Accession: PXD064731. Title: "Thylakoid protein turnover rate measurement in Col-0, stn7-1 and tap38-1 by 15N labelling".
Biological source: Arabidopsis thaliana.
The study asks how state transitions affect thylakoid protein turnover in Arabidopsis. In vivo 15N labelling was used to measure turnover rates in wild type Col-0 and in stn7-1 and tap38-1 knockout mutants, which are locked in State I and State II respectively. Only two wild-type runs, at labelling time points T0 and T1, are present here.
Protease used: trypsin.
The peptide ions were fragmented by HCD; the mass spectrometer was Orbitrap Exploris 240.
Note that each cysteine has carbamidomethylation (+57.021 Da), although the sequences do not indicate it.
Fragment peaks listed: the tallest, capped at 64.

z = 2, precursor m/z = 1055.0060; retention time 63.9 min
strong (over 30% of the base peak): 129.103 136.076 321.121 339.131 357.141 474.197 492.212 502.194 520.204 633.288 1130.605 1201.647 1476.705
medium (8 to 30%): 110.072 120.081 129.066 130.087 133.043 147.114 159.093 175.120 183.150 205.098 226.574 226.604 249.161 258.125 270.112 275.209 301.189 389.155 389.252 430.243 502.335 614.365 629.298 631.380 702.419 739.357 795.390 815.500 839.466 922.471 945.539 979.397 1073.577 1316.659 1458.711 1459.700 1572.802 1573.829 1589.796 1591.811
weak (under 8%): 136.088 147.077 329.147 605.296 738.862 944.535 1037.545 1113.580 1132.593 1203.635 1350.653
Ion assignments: 147.114 (y1) | 275.209 (y2) | 389.252 (y3) | 502.335 (y4) | 631.380 (y5) | 702.419 (y6) | 815.500 (y7) | 944.535 (y8) | 1073.577 (y9) | 1130.605 (y10) | 1201.647 (y11) | 1316.659 (y12) | 1476.705 (y13) | 738.862 (y13++) | 1589.796 (y14) | 795.390 (y14++) | 270.112 (b3) | 357.141 (b4) | 520.204 (b5) | 633.288 (b6) | 979.397 (b9) | 129.103 (y1-H2O) | 130.087 (y1-NH3) | 1113.580 (y10-NH3) | 1458.711 (y13-H2O) | 1459.700 (y13-NH3) | 339.131 (b4-H2O) | 502.194 (b5-H2O) | 329.147 (a4) | 492.212 (a5) | 605.296 (a6) | 129.066 (int(AG)) | 133.043 (immonium C(cam)) | 136.076 (immonium Y) | 739.357 (y13++ isotope)
Sequences that fit:
  (pyro)-QASSYICDAGEELAELNKK, probability 99%
Modified residues: cyclisation to pyroglutamate on the N-terminus | Intensity explained: 71%